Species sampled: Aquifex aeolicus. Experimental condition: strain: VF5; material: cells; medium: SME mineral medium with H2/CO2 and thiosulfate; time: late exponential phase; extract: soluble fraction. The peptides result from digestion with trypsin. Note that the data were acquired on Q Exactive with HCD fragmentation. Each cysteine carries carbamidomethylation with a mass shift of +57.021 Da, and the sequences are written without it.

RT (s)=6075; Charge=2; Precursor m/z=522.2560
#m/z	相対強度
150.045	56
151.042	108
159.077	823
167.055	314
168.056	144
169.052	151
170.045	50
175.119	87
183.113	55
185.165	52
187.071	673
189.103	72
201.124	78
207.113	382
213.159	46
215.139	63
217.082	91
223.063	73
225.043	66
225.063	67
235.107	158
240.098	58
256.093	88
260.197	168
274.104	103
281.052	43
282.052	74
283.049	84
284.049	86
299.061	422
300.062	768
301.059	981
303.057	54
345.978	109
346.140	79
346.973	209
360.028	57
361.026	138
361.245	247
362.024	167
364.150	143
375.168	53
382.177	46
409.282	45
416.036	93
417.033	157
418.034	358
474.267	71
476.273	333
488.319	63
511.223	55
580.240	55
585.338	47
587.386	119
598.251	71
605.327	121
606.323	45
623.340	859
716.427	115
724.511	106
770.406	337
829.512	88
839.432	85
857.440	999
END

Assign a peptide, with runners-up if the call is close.
GESFFDTLK - 0.99

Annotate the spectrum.
a2+ = 159.077 | b2+ = 187.071 | SF-CO internal = 207.113 | TL internal = 215.139 | ES internal = 217.082 | SF internal = 235.107 | b3-H2O+ = 256.093 | y2+ = 260.197 | b3+ = 274.104 | ESF-H2O internal = 346.140 | y3+ = 361.245 | ESF internal = 364.150 | SFF internal = 382.177 | y4+ = 476.273 | ESFF internal = 511.223 | y5-H2O+ = 605.327 | y5+ = 623.340 | y6+ = 770.406 | y7-H2O+ = 839.432 | y7+ = 857.440

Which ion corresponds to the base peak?
The ion y7+ accounts for m/z 857.440: the last 7 residues (SFFDTLK), charge 1+.